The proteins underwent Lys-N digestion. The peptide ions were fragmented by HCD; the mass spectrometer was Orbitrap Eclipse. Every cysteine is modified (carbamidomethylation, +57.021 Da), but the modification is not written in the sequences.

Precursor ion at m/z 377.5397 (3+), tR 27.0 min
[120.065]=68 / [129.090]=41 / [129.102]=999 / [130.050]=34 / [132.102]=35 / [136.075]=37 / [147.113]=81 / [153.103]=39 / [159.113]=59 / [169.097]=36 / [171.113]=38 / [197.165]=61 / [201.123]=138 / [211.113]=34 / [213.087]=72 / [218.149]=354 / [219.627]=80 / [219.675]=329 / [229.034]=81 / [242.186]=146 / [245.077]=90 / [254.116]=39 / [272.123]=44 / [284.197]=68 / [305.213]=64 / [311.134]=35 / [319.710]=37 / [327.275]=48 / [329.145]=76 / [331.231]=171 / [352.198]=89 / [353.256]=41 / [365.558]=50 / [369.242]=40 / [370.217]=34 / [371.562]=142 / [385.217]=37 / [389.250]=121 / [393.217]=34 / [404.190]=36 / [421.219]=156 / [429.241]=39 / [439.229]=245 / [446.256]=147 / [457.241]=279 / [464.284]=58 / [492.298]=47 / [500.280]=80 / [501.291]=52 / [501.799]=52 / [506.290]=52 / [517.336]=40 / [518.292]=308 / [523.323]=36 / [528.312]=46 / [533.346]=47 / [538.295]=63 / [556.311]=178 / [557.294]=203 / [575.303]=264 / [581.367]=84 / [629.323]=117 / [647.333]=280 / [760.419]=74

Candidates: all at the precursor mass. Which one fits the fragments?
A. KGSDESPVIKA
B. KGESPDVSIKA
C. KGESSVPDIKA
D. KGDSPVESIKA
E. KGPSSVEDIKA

Option: E; peptide: KGPSSVEDIKA. Matched b and y ion counts: 3 for A, 4 for B, 4 for C, 3 for D and 6 for E.

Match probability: 99%
Fragment matches:
- 218.149: y2+
- 457.241: b5+
- 575.303: y5+
- 439.229: b5-H2O+
- 557.294: y5-H2O+
- 556.311: b6+
- 331.231: y3+
- 446.256: y4+
- 201.123: y2-NH3+
- 352.198: b4-H2O+
- 329.145: int. GPSS
- 538.295: b6-H2O+
- 528.312: a6+
- 272.123: int. PSS
- 429.241: y4-NH3+
- 169.097: b2-NH3+